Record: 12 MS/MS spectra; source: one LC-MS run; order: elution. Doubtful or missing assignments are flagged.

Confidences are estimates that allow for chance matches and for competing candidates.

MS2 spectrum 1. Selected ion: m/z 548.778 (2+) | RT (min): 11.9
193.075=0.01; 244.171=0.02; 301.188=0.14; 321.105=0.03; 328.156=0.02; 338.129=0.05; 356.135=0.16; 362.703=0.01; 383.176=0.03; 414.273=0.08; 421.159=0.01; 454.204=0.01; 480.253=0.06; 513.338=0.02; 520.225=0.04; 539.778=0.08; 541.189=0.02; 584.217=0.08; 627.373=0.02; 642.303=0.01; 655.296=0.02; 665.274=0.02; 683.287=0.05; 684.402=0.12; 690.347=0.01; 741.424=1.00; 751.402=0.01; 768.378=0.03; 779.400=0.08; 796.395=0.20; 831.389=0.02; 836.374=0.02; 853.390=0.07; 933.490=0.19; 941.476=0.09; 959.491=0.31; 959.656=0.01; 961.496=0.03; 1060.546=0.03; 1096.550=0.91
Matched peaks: y3 at 301.19; b2-H2O at 338.13; b2 at 356.14; y8-NH3 2+ at 362.70; y4 at 414.27; y9 2+ at 480.25; y5 at 513.34; parent-H2O 2+ at 539.78; b5 at 584.22; y6 at 627.37; a6 at 655.30; b6-H2O at 665.27; b6 at 683.29; y7 at 684.40; y8 at 741.42; b8-NH3 at 836.37; b8 at 853.39; y9 at 959.49; parent at 1096.55
Sequences that fit: {"HW(diox)GGNVLGPK": 0.90}

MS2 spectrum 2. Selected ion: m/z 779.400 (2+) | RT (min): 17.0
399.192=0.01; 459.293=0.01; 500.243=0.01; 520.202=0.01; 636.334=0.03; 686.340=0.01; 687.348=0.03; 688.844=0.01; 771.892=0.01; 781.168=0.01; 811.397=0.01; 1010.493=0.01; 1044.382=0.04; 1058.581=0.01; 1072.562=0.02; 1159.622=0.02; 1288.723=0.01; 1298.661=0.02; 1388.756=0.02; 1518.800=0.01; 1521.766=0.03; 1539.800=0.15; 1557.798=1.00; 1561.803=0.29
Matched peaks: b3 at 399.19; y4 at 459.29; b4 at 500.24; y9 at 1058.58; y10 at 1159.62
Sequences that fit: {"(ac)-EVQTNDLKEVVNK": 0.35, "something else": 0.65}

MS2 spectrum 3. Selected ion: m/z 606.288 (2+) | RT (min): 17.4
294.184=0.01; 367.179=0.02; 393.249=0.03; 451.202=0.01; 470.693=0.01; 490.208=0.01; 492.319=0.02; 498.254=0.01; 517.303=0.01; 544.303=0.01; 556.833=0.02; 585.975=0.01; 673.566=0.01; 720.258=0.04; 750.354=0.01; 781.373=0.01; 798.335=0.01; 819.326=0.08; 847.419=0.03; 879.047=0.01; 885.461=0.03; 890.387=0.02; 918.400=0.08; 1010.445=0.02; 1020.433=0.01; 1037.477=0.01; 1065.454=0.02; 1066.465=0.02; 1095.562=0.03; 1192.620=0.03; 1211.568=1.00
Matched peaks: y2 at 294.18; y3 at 393.25; b3 at 490.21; y4 at 492.32; b5 at 720.26; b6 at 819.33; b7 at 918.40; y8-H2O at 1037.48; b8 at 1065.45; b8 iso1 at 1066.47; parent at 1211.57
Sequences that fit: {"RW(diox)DDDVVFK": 0.85, "something else": 0.15}

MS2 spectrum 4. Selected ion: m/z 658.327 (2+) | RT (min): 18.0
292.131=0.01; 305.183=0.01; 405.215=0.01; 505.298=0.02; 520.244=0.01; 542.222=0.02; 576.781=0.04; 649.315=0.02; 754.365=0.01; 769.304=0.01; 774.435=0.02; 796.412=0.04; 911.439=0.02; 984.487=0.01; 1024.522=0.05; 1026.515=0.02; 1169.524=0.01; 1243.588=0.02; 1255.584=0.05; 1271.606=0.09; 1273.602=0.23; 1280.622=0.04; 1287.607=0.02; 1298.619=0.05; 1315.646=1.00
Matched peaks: b2 at 292.13; y3 at 305.18; b3 at 405.22; y5 at 505.30; b4 at 542.22; parent-H2O 2+ at 649.32; y8 at 774.44; y9 at 911.44; y10 at 1024.52; b11 at 1169.52; parent at 1315.65
Sequences that fit: {"YQLDPTASISAK and a sodium ion in place of a proton (+21.982 Da), position not fixed by the fragments": 0.40, "something else": 0.60}

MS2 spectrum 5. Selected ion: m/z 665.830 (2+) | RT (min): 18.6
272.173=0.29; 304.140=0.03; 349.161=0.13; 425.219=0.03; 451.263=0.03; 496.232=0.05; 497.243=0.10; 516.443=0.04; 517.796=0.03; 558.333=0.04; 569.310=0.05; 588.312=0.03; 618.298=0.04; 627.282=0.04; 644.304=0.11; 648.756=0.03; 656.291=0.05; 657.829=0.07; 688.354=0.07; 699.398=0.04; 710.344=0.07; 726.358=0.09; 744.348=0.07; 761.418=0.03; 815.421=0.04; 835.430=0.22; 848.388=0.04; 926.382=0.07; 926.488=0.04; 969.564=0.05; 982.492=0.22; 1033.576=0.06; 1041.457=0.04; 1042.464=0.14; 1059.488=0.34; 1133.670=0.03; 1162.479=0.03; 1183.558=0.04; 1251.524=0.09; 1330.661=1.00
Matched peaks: y2 at 272.17; b3 at 349.16; b4 at 496.23; y5-H2O at 569.31; y6 at 688.35; b6 at 744.35; y7 at 835.43; y8 at 982.49; b9-NH3 at 1042.46; b9 at 1059.49; parent at 1330.66
Sequences that fit: {"(+26)-ANHFFTVTDPR": 0.85, "something else": 0.15}

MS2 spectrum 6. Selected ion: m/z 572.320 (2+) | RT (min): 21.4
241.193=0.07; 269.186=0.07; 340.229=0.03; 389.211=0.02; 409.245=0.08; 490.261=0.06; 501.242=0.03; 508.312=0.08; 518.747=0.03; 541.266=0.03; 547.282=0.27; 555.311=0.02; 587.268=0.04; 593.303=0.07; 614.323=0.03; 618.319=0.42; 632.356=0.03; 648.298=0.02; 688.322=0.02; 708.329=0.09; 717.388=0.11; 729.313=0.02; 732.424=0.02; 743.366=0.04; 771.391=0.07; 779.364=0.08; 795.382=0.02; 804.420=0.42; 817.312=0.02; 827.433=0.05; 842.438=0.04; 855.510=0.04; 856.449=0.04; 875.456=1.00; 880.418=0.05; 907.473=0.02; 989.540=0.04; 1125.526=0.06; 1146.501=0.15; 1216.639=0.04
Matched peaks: a2 at 241.19; b2 at 269.19; b4-H2O at 409.25; y4 at 490.26; b5-H2O at 508.31; y5 at 547.28; y6 at 618.32; y7 at 717.39; y8 at 804.42; y9 at 875.46
Sequences that fit: {"(ac)-LIASVAGSVER": 0.85, "something else": 0.15}

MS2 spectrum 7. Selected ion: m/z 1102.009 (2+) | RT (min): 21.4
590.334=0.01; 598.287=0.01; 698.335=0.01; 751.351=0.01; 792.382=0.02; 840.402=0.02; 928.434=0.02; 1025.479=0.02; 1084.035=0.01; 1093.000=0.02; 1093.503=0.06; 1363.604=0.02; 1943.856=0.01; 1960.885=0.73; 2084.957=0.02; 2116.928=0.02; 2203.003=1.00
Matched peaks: y5 at 590.33; b7 at 698.34; b8-H2O at 751.35; y7 at 792.38; b9 at 840.40; parent-H2O 2+ at 1093.00; parent-NH3 2+ at 1093.50; y12 at 1363.60; y19-NH3 at 1943.86; y19 at 1960.89; parent at 2203.00
Sequences that fit: {"(ac)-LSPPSSSAASSYSFSDLNSTR": 0.40, "something else": 0.60}

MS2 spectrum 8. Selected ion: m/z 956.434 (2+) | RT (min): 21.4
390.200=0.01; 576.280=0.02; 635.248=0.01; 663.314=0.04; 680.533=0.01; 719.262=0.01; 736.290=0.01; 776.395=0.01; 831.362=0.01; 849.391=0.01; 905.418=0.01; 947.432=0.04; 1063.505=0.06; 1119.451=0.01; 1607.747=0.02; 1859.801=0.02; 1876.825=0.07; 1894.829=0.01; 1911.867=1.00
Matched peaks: y3 at 390.20; y4 at 576.28; b5 at 635.25; y5 at 663.31; b6-NH3 at 719.26; b6 at 736.29; y6 at 776.40; b7-H2O at 831.36; parent-H2O 2+ at 947.43; y9 at 1063.51; b10-NH3 at 1119.45; y14 at 1607.75; parent at 1911.87
Sequences that fit: {"W(kyn)NTDNTLGTEISWENK": 0.85, "something else": 0.15}

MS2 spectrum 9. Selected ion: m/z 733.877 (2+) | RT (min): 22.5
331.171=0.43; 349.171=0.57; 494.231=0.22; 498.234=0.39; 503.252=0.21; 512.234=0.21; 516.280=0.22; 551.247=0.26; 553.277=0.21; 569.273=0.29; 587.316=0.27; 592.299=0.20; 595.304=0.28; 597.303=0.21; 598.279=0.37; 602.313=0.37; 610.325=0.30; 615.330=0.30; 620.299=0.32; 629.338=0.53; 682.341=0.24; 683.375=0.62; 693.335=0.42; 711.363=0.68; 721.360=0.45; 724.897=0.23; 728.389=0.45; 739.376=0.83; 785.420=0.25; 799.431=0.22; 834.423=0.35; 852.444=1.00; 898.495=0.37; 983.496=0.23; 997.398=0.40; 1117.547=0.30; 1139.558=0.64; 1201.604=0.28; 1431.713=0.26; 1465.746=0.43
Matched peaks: y3 at 349.17; y4-H2O at 494.23; y4 at 512.23; y5-H2O at 551.25; b6-H2O at 597.30; b6-NH3 at 598.28; y6 at 682.34; b7-NH3 at 711.36; y7-H2O at 721.36; b7 at 728.39; b8 at 785.42; y8-H2O at 834.42; y8 at 852.44; b9 at 898.50; b12-H2O at 1201.60
Sequences that fit: {"VNNSSLIGLGYTQT": 0.90}

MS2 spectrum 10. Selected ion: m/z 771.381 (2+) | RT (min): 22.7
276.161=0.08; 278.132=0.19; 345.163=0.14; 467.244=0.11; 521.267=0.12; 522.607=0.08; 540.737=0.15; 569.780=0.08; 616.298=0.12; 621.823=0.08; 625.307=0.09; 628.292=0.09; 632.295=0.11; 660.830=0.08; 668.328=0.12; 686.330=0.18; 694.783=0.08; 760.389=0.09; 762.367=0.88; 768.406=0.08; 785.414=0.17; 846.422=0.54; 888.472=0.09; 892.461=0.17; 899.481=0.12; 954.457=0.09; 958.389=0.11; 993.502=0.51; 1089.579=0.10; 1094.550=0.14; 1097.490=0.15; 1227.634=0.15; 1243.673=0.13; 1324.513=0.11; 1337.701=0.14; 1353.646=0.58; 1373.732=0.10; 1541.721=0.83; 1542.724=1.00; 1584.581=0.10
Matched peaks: y11 2+ at 686.33; parent-H2O 2+ at 762.37; y7 at 846.42; y8 at 993.50; y9 at 1094.55; y11-H2O at 1353.65
Sequences that fit: {"AVSW(kyn)TFSEENVIR": 0.40, "something else": 0.60}

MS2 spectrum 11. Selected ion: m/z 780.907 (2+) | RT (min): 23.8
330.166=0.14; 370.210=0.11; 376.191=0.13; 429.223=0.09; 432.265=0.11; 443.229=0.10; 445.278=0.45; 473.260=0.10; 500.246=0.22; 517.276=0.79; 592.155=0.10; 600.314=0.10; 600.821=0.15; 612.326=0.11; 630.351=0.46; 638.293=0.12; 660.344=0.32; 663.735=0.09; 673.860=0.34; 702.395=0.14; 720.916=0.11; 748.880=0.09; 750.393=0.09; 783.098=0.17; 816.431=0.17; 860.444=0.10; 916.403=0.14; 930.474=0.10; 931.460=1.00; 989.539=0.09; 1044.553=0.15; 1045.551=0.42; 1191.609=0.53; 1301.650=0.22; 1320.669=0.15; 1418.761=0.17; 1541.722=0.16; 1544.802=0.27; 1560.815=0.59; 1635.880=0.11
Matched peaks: b4 at 370.21; y4 at 445.28; b5-NH3 at 500.25; b5 at 517.28; b6 at 630.35; y11 2+ at 660.34; y6 at 702.40; y7 at 816.43; b9 at 930.47; y8 at 931.46; y9 at 1044.55; y10 at 1191.61; y12 at 1418.76; parent at 1560.82
Sequences that fit: {"AAVQFLN(deam)NAWGIQK": 0.90, "AAVQFLNN(deam)AWGIQK": 0.05}
The peaks do not settle the modification site.

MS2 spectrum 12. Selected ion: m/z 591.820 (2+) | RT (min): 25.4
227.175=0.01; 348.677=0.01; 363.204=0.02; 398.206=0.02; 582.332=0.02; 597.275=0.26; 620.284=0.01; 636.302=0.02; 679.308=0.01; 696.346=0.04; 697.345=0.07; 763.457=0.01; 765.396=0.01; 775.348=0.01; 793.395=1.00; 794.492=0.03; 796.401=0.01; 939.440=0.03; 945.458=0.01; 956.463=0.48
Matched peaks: b2 at 227.18; y5 2+ at 348.68; y4 at 597.28; y5 at 696.35; y6 at 793.40; y7-NH3 at 939.44; y7 at 956.46
Sequences that fit: {"LIYPVGFW(diox)R": 0.85, "something else": 0.15}

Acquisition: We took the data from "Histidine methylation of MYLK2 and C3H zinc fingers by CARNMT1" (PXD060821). Species listed for the study: Caenorhabditis elegans and Homo sapiens. Acetone-precipitated or gel-excised proteins, reduced/alkylated, trypsin or Lys-C digested, ZipTip C18 cleanup; nanoElute C18 Aurora column, 30 min gradient, timsTOF Pro DDA top 10. Digestion: trypsin. Acquisition was done on timsTOF Pro.